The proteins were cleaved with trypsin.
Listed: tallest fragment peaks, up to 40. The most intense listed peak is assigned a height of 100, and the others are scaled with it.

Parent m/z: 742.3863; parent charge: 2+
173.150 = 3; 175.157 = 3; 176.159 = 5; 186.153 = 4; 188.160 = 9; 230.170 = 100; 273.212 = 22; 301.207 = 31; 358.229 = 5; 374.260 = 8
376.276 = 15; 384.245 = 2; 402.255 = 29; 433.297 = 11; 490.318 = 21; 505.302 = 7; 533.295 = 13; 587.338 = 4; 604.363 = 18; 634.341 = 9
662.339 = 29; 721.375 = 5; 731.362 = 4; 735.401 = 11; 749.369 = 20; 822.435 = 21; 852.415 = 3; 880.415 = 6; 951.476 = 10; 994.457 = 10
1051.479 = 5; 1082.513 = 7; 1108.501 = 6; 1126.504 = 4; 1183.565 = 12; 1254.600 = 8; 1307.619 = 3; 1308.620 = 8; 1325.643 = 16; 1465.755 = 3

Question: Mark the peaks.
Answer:
ion	m/z
y1 +K[TMT6plex]	376.276
y2 +G	433.297
y3 +G	490.318
y4 +N	604.363
y5 +M	735.401
y6 +S	822.435
y7 +E	951.476
y8 +M	1082.513
y9 +T	1183.565
b1 +[TMT6plex]-A	301.207
b2 +T	402.255
b3 +M	533.295
b4 +E	662.339
b5 +S	749.369
b6 +M	880.415
b7 +N	994.457
b8 +G	1051.479
b9 +G	1108.501
y4-NH3	587.338
b2-H2O	384.245
b5-H2O	731.362
a1	273.212
a2	374.260
a3	505.302
a4	634.341
a5	721.375
a6	852.415
tag ion	230.170

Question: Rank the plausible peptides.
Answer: [TMT6plex]-ATMESMNGGK[TMT6plex] (prob. 0.99)

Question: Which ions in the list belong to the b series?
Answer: b1, b2, b3, b4, b5, b6, b7, b8 and b9.